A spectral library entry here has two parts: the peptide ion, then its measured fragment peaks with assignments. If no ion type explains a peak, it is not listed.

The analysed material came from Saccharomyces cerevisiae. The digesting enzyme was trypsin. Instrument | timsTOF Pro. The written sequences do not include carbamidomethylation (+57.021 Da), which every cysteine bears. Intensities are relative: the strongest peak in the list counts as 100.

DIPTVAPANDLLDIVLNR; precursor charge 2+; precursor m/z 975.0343
289.161 -> 3 (y2)
298.174 -> 4 (a3)
326.168 -> 2 (b3)
369.211 -> 21 (int(PTVA))
402.245 -> 3 (y3)
409.205 -> 4 (b4-H2O)
427.215 -> 7 (b4)
498.288 -> 4 (a5)
501.314 -> 11 (y4)
508.274 -> 26 (b5-H2O)
526.287 -> 20 (b5)
569.327 -> 5 (a6)
579.309 -> 8 (b6-H2O)
597.323 -> 39 (b6)
761.929 -> 3 (y14^2+)
1352.752 -> 17 (y12)
1423.784 -> 8 (y13)
1703.942 -> 8 (y16-NH3)
1720.956 -> 100 (y16)
Conf.: 99%